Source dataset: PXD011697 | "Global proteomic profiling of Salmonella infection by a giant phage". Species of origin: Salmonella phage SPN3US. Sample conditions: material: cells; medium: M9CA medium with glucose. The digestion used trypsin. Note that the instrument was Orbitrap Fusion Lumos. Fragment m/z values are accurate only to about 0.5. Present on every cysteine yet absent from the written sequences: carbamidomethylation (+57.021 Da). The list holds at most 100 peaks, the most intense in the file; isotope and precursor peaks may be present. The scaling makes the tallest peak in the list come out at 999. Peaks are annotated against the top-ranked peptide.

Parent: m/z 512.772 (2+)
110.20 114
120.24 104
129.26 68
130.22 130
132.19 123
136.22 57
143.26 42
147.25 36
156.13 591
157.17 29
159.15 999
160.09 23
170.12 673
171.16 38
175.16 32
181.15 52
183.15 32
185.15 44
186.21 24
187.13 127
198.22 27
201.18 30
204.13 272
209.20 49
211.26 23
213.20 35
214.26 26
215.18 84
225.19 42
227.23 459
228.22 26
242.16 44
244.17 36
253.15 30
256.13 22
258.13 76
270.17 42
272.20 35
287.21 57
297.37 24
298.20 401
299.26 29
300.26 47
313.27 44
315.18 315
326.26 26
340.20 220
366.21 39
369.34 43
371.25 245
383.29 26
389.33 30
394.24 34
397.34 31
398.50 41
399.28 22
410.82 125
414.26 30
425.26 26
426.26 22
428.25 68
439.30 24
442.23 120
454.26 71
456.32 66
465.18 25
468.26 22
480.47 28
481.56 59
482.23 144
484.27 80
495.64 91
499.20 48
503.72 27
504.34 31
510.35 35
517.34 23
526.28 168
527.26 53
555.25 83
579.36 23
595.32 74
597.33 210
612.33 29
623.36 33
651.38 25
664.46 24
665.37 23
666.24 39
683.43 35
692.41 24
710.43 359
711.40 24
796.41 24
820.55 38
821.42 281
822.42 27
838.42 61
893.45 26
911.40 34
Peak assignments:
156.13  y1+
227.23  y2+
340.20  y3+
526.28  y4+
597.33  y5+
710.43  y6+
838.42  y7+
315.18  b2+
428.25  b3+
499.20  b4+
821.42  y7-NH3+
298.20  b2-NH3+
482.23  b4-NH3+
287.21  a2+
110.20  H immonium
527.26  y4+ M+1
711.40  y6+ M+1
822.42  y7-NH3+ M+1
Top hit: WQLAWLAH (confidence 99%)
PTMs: none
Chemical formula: C51H69N13O10
Monoisotopic mass: 1023.5290 Da
Explained intensity: 39%
Organism: Salmonella phage
Neutral mass: 1023.529 Da